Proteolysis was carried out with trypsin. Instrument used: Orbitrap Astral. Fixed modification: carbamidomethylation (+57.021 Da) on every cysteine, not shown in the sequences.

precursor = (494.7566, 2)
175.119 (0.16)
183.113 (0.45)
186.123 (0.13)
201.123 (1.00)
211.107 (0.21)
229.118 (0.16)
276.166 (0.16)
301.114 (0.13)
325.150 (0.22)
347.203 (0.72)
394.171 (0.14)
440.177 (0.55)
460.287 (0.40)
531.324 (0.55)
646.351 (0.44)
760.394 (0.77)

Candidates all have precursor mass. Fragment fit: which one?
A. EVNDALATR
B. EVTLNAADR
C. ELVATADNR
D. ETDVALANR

A, i.e. EVNDALATR. Number of matched b and y ions: 8 for A, 3 for B, 1 for C and 1 for D.

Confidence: very high, 99%
Explained peaks:
ion	m/z
y1	175.119
y2	276.166
y3	347.203
y4	460.287
y5	531.324
y6	646.351
y7	760.394
b2	229.118
b2-H2O	211.107
b3-H2O	325.150
b4-H2O	440.177
a2	201.123
int(NDA)	301.114